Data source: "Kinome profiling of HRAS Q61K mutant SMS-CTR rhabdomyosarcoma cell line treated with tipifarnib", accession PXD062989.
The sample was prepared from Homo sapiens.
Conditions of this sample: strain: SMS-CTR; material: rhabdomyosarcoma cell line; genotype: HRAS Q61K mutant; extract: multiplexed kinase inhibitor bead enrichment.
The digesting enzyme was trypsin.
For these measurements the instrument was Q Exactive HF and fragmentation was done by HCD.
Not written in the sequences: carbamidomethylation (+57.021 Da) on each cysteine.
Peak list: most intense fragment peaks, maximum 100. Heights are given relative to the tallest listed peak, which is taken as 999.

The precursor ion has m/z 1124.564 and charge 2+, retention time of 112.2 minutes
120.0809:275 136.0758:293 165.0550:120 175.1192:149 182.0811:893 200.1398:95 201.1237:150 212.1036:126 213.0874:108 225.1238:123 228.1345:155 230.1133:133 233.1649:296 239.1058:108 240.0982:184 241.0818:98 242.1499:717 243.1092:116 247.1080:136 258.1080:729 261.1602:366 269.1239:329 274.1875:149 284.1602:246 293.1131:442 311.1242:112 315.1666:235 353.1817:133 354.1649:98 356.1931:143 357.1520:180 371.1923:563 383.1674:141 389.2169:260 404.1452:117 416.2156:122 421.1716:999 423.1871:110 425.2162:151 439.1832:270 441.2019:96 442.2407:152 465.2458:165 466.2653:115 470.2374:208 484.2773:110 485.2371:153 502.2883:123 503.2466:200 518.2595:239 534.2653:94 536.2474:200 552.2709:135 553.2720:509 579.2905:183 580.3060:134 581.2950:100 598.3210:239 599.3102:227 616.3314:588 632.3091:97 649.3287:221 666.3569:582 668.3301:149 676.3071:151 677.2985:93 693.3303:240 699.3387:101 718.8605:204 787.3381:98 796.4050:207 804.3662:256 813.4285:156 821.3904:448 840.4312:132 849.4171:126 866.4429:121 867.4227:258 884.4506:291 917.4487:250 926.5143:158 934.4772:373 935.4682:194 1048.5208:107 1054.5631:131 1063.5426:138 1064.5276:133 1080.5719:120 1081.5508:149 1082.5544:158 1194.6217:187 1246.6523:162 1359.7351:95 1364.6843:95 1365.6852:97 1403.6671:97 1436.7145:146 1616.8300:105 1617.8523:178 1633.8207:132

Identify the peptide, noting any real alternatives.
1) ISTSLNPGNPVNNQIFLQEY | 99%

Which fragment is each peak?
  120.08 imm F
  136.08 imm Y
  182.08 y1+
  201.12 b2+
  269.12 internal-NPG
  284.16 b3-H2O+
  293.11 y2-H2O+
  311.12 y2+
  315.17 internal-SLN
  356.19 internal-NQI
  357.15 internal-NNQ
  371.19 b4-H2O+
  383.17 internal-NPGN
  389.22 internal-QIF
  416.22 internal-TSLN
  421.17 y3-H2O+
  425.22 internal-NPVN
  439.18 y3+
  465.25 internal-PGNPV
  470.24 internal-NNQI
  484.28 b5-H2O+
  502.29 b5+
  518.26 internal-FLQE
  552.27 y4+
  553.27 internal-PVNNQ
  579.29 internal-PGNPVN
  598.32 b6-H2O+
  599.31 b6-NH3+
  616.33 b6+
  666.36 internal-PVNNQI
  699.34 y5+
  866.44 b9-H2O+
  867.42 b9-NH3+
  884.45 b9+
  1063.54 b11-NH3+
  1080.57 b11+
  1194.62 b12+
  1364.68 y11+
  1365.69 y11+ isotope
  1436.71 b14+

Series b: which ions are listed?
b2, b5, b6, b9, b11, b12 and b14.

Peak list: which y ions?
y1, y2, y3, y4, y5 and y11.

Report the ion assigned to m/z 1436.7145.
mz=1436.7145; ion=b14+; description=the first 14 residues (ISTSLNPGNPVNNQ), charge 1+